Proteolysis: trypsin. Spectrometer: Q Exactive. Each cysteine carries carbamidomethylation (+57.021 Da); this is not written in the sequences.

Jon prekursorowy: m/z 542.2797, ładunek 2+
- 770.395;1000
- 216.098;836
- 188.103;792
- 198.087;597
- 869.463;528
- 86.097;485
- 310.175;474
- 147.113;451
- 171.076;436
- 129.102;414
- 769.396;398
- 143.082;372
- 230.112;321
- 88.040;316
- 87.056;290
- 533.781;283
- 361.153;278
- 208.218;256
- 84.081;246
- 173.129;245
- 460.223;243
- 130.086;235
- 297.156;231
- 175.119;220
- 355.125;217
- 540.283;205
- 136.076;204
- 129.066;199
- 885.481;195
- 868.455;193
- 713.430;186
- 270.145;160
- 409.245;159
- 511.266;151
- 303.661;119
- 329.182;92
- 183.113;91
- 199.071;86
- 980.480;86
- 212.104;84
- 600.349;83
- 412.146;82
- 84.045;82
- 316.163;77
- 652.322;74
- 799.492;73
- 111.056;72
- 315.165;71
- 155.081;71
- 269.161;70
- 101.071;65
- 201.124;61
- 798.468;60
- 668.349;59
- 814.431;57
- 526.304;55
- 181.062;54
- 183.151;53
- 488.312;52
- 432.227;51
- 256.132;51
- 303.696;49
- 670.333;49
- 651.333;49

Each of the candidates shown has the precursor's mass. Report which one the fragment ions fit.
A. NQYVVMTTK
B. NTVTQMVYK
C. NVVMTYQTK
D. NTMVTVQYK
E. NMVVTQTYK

Choice B (NTVTQMVYK). b and y ions that find a matching peak: 1 for A, 9 for B, 2 for C, 4 for D and 3 for E.

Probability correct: 99%
Annotated peaks:
m/z 84.045: imm Q-17
m/z 84.081: imm K-17
m/z 87.056: a1
m/z 101.071: imm Q
m/z 129.102: y1-18
m/z 130.086: y1-17
m/z 136.076: imm Y
m/z 147.113: y1
m/z 188.103: a2
m/z 198.087: b2-18
m/z 199.071: b2-17
m/z 216.098: b2
m/z 297.156: b3-18
m/z 310.175: y2
m/z 315.165: b3
m/z 329.182: internal VTQ
m/z 361.153: internal TQM
m/z 409.245: y3
m/z 460.223: internal VTQM
m/z 540.283: y4
m/z 668.349: y5
m/z 769.396: y6
m/z 868.455: y7